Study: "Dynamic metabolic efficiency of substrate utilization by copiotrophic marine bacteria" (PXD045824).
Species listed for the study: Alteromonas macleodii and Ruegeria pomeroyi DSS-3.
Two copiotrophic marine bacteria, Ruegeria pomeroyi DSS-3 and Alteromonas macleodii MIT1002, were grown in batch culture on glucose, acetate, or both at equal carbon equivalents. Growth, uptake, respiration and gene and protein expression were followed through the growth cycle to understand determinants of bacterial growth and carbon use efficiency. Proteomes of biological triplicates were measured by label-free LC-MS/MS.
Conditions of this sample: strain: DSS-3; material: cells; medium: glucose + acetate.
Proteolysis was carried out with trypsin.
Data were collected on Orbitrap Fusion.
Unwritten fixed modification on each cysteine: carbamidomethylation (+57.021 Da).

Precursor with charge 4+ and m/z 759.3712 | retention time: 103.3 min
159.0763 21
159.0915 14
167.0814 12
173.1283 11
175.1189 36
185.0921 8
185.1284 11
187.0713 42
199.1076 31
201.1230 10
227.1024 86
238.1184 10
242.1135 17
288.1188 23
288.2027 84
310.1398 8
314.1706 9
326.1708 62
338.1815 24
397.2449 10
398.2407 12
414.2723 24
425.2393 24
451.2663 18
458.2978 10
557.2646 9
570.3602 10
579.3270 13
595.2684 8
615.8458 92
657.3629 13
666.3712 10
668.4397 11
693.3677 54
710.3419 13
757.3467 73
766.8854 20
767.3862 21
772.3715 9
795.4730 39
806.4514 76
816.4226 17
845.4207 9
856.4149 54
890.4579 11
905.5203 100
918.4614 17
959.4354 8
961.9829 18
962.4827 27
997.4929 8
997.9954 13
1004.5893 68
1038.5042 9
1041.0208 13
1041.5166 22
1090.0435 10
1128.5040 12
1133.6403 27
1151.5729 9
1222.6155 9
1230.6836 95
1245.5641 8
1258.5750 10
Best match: unknown
Observed mass: 3033.456 Da